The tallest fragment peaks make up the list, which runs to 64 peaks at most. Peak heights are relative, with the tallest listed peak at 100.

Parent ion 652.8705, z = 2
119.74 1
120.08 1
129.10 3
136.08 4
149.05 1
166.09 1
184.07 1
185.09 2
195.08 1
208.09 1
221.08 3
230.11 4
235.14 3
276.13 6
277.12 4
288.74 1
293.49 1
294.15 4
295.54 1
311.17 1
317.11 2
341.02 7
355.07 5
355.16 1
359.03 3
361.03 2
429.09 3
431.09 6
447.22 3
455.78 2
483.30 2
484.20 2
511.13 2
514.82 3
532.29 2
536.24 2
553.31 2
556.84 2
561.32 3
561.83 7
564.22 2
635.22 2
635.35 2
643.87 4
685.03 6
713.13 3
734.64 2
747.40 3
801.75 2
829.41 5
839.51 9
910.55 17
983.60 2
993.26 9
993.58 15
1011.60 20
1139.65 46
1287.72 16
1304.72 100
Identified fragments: imm F at 120.08, y1 at 166.09, y2-H2O at 276.13, y2-NH3 at 277.12, y2 at 294.15, b8²⁺ at 455.78, b10-H2O²⁺ at 561.32, p-H2O²⁺ at 643.87, b7 at 839.51, b8 at 910.55, a9 at 983.60, b9-H2O at 993.58, b9 at 1011.60, b10 at 1139.65
Best hit: KKRPETVATQF
Confidence in the match: 0.90
Modifications: none
Elemental formula: C58H97N17O17
Calculated mass: 1303.7248 Da
Matched intensity: 36%
Backbone bonds with an ion: 4 of 10
Measured neutral mass: 1303.726 Da
Stretches of unproven order: K1-V7

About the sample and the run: Organism(s): Homo sapiens. The sample: material: primary tumor tissue (colon); clinical group: colorectal adenocarcinoma; extract: HLA class I peptides (W6/32 immunoprecipitation). No enzymatic digestion preceded the measurement of these peptides. Data were collected on Orbitrap Ascend.